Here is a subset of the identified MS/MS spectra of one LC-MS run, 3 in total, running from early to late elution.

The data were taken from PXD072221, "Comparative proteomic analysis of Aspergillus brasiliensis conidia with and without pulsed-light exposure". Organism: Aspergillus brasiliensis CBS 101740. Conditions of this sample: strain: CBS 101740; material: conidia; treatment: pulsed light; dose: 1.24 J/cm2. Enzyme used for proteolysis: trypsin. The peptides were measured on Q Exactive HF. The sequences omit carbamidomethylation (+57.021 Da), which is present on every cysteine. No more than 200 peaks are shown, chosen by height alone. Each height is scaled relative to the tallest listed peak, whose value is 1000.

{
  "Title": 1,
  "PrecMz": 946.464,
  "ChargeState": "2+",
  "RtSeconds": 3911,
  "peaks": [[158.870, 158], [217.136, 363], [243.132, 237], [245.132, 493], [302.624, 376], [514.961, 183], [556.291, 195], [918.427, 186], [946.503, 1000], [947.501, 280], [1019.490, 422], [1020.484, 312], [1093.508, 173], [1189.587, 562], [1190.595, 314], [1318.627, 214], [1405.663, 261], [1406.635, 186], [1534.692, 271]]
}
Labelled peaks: 918.427 y7, 1019.490 y8 +T, 1189.587 y10 +GI, 1318.627 y11 +E, 1405.663 y12 +S, 1534.692 y13 +E, 245.132 b2 +LM, 217.136 a2, 243.132 int. IE, 1190.595 y10 isotope
ID: LMIESEGITENVQSWR, probability 90%
PTMs: none; Calculated mass: 1890.9146 Da; Explained intensity: 54%; Cleavages seen: 7 of 15; Residues the ladder does not order: L1-M2, G7-I8, E10-R16

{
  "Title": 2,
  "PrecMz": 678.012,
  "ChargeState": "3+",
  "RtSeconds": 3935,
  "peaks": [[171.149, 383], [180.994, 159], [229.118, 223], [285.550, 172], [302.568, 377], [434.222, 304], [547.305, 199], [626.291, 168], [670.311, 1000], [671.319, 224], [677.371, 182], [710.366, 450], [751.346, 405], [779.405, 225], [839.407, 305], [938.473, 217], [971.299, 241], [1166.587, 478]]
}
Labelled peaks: 434.222 y4, 547.305 y5 +L, 710.366 y6 +Y, 839.407 y7 +E, 938.473 y8 +V, 1166.587 y10 +VE, 670.311 b7, 171.149 a2, 229.118 int. VE, 671.319 b7 isotope
ID: VVDQGGNPVVEVEYLGETK, probability 90%
PTMs: none; Calculated mass: 2031.0161 Da; Explained intensity: 66%; Cleavages seen: 7 of 18; Residues the ladder does not order: V1-N7, P8-V9, V10-E11, G16-K19

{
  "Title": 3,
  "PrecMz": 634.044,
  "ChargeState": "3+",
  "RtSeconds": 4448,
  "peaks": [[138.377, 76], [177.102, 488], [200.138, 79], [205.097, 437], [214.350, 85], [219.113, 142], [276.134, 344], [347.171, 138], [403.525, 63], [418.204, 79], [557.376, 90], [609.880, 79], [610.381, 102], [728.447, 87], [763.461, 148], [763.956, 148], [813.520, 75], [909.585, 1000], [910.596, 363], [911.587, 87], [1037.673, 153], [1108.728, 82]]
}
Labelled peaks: 557.376 y5, 909.585 y9, 1037.673 y10 +K, 1108.728 y11 +A, 763.461 y15^2, 205.097 b2 +GF, 276.134 b3 +A, 610.381 y12-17^2, 177.102 a2, 200.138 int. AK, 219.113 int. FA, 347.171 int. FAQ, 763.956 y15^2 isotope, 910.596 y9 isotope
ID: GFAVAFAQAKPAAIVLLGR, probability 90%
PTMs: none; Calculated mass: 1899.1094 Da; Explained intensity: 85%; Cleavages seen: 7 of 18; Residues the ladder does not order: G1-F2, A5-Q8, P11-I14, V15-R19